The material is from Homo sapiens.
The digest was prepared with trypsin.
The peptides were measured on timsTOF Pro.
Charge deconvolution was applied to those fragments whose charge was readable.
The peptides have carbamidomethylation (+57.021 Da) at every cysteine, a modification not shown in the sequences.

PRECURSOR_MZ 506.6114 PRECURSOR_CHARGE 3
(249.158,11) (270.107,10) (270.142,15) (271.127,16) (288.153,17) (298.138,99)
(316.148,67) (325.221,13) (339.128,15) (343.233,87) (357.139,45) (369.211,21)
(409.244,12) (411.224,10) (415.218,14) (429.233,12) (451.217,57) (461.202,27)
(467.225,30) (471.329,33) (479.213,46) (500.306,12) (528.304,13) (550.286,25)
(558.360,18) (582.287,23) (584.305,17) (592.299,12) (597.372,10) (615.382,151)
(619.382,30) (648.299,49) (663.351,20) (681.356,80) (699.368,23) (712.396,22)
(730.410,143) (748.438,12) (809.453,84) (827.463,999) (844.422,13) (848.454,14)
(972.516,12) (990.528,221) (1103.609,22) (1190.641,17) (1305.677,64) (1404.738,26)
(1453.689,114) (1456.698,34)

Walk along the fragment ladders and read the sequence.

The 3+ precursor at m/z 506.6114 corresponds to a neutral mass of 1516.812 Da.

y ladder as read from the C-terminus, with water plus a proton (19.018) as the base:
y 343.233: +324.215 = an open gap
y 471.329: +128.096 = K
y 558.360: +87.031 = S
y 615.382: +57.022 = G
y 730.410: +115.028 = D
y 827.463: +97.053 = P
y 990.528: +163.065 = Y
y 1103.609: +113.081 = L/I
y 1190.641: +87.032 = S
y 1305.677: +115.036 = possibly D
y 1404.738: +99.061 = V
Delta mass, final y ion to intact peptide (MH+): 113.08 = L/I

b ions in order from the N-terminus, measured from a proton (1.007):
b 415.218: +414.211 = an open gap
b 528.304: +113.086 = L/I

So far the sequence reads LV<115.036>SLYPDGSK<324.215>, with masses in place of the unread parts. L is written for L/I.

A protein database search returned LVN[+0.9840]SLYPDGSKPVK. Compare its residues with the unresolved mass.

115.036 = N[+0.9840] (calculated 115.027)
324.215 = PVK (calculated 324.216)
The whole peptide comes to 1516.814 Da, against 1516.812 measured.

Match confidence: 0.98
What each peak is:
int. PDG: 270.107
int. N[+0.9840]SL-H2O: 298.138
int. N[+0.9840]SL: 316.148
y3-H2O+: 325.221
y3+: 343.233
int. PDGS: 357.139
b4+: 415.218
y4+: 471.329
int. N[+0.9840]SLY: 479.213
a5+: 500.306
b5+: 528.304
y5+: 558.360
int. PDGSKP: 582.287
y6-H2O+: 597.372
y6+: 615.382
y7-H2O+: 712.396
y7+: 730.410
y8-H2O+: 809.453
y8+: 827.463
y9-H2O+: 972.516
y9+: 990.528
y10+: 1103.609
y11+: 1190.641
y12+: 1305.677
y13+: 1404.738